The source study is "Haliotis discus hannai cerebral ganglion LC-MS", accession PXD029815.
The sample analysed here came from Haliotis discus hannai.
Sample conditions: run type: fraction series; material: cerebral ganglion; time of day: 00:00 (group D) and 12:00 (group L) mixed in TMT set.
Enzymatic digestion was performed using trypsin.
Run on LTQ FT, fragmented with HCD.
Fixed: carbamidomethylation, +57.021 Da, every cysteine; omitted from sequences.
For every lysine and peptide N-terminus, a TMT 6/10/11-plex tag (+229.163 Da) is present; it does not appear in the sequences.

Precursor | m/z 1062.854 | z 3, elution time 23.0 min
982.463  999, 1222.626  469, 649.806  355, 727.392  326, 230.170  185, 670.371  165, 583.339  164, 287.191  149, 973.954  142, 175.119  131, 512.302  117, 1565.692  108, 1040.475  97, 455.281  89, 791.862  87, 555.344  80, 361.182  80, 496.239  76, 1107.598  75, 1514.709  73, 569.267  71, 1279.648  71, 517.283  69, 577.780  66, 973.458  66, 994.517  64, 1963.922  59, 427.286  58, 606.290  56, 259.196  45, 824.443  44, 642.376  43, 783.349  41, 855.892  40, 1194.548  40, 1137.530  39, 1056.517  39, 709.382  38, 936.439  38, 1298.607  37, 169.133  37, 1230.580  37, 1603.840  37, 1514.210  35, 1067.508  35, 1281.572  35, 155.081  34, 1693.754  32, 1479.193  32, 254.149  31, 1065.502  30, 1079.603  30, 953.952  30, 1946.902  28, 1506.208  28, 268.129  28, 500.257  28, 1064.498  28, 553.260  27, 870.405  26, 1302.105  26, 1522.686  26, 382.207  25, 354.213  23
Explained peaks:
| m/z | ion |
|---|---|
| 230.170 | tag ion |
| 259.196 | a1 |
| 287.191 | b1 |
| 427.286 | a3 |
| 455.281 | b3 |
| 512.302 | b4 |
| 555.344 | a5 |
| 583.339 | b5 |
Peptide: GPAGAQGPQGPTGLSGPTGEM[Oxidation]GQTGSDGKD
P(correct): 25%
Close rivals: nothing close
Neutral mass: 3185.540 Da